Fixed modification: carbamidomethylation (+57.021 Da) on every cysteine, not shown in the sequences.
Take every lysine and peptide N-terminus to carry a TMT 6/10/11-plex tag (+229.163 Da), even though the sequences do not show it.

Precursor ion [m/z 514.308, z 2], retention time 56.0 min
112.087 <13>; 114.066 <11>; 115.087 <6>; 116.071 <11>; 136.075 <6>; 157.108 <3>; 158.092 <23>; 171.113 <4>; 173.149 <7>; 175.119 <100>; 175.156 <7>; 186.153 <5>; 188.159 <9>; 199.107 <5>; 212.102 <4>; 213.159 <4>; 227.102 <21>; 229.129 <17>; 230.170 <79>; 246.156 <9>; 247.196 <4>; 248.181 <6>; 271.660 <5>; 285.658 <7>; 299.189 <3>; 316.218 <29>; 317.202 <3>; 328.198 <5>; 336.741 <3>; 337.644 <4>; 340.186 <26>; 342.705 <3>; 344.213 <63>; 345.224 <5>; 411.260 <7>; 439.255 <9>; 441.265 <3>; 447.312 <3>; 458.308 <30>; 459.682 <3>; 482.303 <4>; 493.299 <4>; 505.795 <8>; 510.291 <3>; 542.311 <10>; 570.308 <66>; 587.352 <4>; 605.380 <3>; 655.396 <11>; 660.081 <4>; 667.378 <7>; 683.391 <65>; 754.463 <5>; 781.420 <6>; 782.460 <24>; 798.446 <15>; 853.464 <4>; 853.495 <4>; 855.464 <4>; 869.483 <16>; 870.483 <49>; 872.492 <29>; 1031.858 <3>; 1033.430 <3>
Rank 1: NPELVAR
How sure: about even, 50%
Close rivals: NPEIVAR (about even, 50%)
The sequence fits with Ile and with Leu.
Neutral mass: 1026.601 Da
Peak labels for the leading candidate: 175.119 is y1, 230.170 is intact tag, 570.308 is b3, 683.391 is b4, 344.213 is b1, 458.308 is y4, 316.218 is a1, 340.186 is internal PEL, 782.460 is b5, 158.092 is y1-NH3, 227.102 is internal PE, 229.129 is y2-NH3, 112.087 is immonium R-NH3, 655.396 is a4, 542.311 is a3, 439.255 is internal PELV, 246.156 is y2, 505.795 is precursor-NH3 2+, 667.378 is y6-NH3, 328.198 is y3-NH3, 345.224 is y3, 199.107 is internal PE-CO, 754.463 is a5, 853.495 is b6, 171.113 is internal VA, 213.159 is internal LV, 587.352 is y5, 157.108 is y1-H2O, 441.265 is b2, 342.705 is y6 2+, 510.291 is internal PELVA

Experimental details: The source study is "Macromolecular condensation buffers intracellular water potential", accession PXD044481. The sample comes from Mus musculus. The sample: material: primary lung fibroblasts; tmt channels: control, hypoosmotic, hyperosmotic, low temperature, high temperature (duplicates) mixed in one run. The peptides result from digestion with trypsin. Instrument = Q Exactive; fragmentation = HCD.